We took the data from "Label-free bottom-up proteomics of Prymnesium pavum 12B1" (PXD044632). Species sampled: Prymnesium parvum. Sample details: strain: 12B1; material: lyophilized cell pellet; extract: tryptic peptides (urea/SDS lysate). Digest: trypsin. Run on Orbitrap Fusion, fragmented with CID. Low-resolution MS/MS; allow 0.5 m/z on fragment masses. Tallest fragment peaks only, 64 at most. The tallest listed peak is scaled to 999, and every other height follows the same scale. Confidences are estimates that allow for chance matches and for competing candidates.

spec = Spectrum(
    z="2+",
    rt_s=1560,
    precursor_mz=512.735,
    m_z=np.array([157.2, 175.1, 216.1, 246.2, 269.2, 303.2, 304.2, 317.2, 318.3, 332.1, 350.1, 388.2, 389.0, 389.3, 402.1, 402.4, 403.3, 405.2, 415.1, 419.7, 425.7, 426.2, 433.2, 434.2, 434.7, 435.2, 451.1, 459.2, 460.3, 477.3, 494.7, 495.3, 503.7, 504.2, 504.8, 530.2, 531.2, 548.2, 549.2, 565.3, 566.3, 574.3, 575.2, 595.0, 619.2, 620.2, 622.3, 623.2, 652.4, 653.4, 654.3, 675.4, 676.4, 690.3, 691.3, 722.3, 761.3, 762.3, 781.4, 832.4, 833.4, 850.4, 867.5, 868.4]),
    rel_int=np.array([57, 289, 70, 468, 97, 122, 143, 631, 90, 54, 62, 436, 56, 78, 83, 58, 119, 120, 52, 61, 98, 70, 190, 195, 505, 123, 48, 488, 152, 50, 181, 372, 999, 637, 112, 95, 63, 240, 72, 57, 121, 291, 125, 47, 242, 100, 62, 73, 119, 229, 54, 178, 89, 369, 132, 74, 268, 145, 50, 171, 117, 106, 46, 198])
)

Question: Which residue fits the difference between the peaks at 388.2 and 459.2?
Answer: The spacing comes out at 71.0. That corresponds to alanine (A), residue mass 71.0.

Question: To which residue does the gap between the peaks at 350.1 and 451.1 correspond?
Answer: The interval measures 101.0 and matches threonine (T), residue mass 101.0.

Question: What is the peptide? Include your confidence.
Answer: EGYTDAAAAR - confident

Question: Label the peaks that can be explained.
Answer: 175.1 = y1; 246.2 = y2; 317.2 = y3; 388.2 = y4; 459.2 = y5; 574.3 = y6; 675.4 = y7; 419.7 = y8^2+; 350.1 = b3; 451.1 = b4; 566.3 = b5; 850.4 = b9; 157.2 = y1-H2O; 332.1 = b3-H2O; 433.2 = b4-H2O; 548.2 = b5-H2O; 619.2 = b6-H2O; 690.3 = b7-H2O; 761.3 = b8-H2O; 832.4 = b9-H2O; 503.7 = parent-H2O^2+; 460.3 = y5 M+1; 549.2 = b5-H2O M+1; 575.2 = y6 M+1; 620.2 = b6-H2O M+1; 676.4 = y7 M+1; 691.3 = b7-H2O M+1; 762.3 = b8-H2O M+1; 833.4 = b9-H2O M+1

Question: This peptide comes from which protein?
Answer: ABM domain-containing protein (AB1Y20_012201, A0AB34IP40), residues 89 to 98.